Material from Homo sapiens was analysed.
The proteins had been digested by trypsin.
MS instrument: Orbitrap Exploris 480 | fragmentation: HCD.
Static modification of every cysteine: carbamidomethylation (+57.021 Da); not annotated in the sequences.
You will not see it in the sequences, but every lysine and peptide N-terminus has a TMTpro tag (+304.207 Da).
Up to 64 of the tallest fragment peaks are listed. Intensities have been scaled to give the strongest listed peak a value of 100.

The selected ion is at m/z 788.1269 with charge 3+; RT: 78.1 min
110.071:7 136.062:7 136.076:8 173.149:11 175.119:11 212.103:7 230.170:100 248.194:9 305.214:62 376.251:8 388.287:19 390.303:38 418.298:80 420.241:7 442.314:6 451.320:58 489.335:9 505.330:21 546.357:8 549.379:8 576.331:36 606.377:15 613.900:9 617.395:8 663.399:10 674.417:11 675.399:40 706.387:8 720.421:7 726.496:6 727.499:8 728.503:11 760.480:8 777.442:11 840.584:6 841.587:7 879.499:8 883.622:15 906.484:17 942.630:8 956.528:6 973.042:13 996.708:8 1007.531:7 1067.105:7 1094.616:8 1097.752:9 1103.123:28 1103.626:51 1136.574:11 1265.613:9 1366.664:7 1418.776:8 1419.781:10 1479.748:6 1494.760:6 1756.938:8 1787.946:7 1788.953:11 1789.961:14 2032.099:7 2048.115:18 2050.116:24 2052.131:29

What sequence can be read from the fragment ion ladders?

Given a precursor m/z of 788.1269 and a charge of 3+, the neutral mass equals 2361.359 Da.

For the y series, read from the C-terminus and start from water plus a proton (19.018):
y1 451.320: +432.302 = K(+304.21)
y2 883.622: +432.302 = K(+304.21)
y3 996.708: +113.086 = L/I
y4 1097.752: +101.044 = T
Difference between MH+ and the last y ion: 1264.61 = an unread stretch

b ladder, starting at 1.007 for a proton, read from the N-terminus:
b1 418.298: +417.291 = L/I with the terminal +304.21
b2 505.330: +87.032 = S
b3 606.377: +101.047 = T
b4 663.399: +57.022 = G
b5 720.421: +57.022 = G
b6 777.442: +57.021 = G
b7 906.484: +129.042 = E
b8 1007.531: +101.047 = T
b9 1136.574: +129.043 = E
b10 1265.613: +129.039 = E
b11 1366.664: +101.051 = T
b12 1479.748: +113.084 = L/I
The gap from the last b ion to the whole peptide (MH+, less water) is 864.61, which corresponds to perhaps K(+304.21) + K(+304.21)

The matching peptide is ISTGGGETEETLKK; 2361.357 Da is its calculated mass. Telling L from I takes more than these masses.

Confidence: secure
Labelled peaks:
418.298  b1
305.214  whole tag
451.320  y1
390.303  a1
505.330  b2
906.484  b7
606.377  b3
883.622  y2
973.042  y13 2+
777.442  b6
1136.574  b9
663.399  b4
613.900  y5 2+
1097.752  y4
1265.613  b10
549.379  y4 2+
996.708  y3
720.421  b5
1007.531  b8
1366.664  b11
956.528  b13 2+
442.314  y2 2+
1479.748  b12